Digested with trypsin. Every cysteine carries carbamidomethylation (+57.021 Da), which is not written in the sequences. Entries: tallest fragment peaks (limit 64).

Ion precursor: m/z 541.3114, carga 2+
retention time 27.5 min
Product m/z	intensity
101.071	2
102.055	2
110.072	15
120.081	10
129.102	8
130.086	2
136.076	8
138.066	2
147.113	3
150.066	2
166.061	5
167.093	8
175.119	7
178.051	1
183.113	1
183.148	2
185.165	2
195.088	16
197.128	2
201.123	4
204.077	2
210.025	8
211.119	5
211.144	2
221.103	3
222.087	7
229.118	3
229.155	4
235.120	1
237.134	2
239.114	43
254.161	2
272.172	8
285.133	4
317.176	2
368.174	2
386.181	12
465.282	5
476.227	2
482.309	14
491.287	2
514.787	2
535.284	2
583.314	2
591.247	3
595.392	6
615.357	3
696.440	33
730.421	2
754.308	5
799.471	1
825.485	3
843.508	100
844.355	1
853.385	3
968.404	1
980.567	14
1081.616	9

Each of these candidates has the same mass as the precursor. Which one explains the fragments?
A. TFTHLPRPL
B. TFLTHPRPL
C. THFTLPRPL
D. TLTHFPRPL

Answer: C

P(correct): 99%
Matched peaks: {"229.16": "y2", "482.31": "y4", "595.39": "y5", "696.44": "y6", "843.51": "y7", "980.57": "y8", "239.11": "b2", "386.18": "b3", "211.14": "y2-H2O", "465.28": "y4-NH3", "221.10": "b2-H2O", "368.17": "b3-H2O", "211.12": "a2", "1081.62": "precursor", "254.16": "internal-PR", "285.13": "internal-HF", "110.07": "Imm-H", "120.08": "Imm-F"}